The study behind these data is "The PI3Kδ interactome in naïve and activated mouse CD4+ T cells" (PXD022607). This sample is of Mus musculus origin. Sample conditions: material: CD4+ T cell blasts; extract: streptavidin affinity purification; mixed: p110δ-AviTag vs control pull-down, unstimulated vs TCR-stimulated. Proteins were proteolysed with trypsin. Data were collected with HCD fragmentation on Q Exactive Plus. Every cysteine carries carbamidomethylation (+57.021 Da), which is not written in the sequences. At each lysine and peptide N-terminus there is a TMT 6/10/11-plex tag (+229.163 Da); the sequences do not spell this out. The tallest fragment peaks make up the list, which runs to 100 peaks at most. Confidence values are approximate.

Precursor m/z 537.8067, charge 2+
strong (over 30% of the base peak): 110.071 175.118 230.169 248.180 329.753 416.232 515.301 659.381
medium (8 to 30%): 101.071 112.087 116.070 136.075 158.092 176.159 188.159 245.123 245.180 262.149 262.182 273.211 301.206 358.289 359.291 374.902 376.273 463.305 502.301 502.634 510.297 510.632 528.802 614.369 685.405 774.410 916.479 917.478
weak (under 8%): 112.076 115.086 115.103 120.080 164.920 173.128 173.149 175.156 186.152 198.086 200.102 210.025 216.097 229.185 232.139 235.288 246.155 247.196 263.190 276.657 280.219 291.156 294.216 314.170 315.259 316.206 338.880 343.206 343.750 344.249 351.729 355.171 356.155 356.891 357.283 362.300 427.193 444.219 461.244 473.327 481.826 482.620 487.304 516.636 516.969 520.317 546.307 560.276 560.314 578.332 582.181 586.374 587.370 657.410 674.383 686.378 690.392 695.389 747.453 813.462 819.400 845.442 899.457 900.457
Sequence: ADVVAQSR
Probability correct: 0.99
Elemental formula: C42[13C]4H80N13[15N]O15 | Monoisotopic mass: 1073.6032 Da | Precursor error: -4.1 ppm | Backbone bonds with an ion: 7 of 7 | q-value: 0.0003 | Protein: DDB1- and CUL4-associated factor 1 (Dcaf1, Q80TR8) | Organism: Mus musculus | Residues the ladder does not order: none
Assignments: 230.17 (tag ion) | 175.12 (y(1)) | 416.23 (b(2)) | 515.30 (b(3)) | 659.38 (y(6)) | 614.37 (b(4)) | 158.09 (y(1)-NH3) | 685.41 (b(5)) | 112.09 (immonium R-NH3) | 273.21 (a(1)) | 101.07 (immonium Q) | 245.12 (y(2)-NH3) | 262.15 (y(2)) | 301.21 (b(1)) | 528.80 (p-H2O²⁺) | 774.41 (y(7)) | 560.31 (y(5)) | 813.46 (b(6)) | 444.22 (y(4)-NH3) | 461.24 (y(4)) | 586.37 (a(4)) | 487.30 (a(3)) | 657.41 (a(5)) | 314.17 (internal DVV)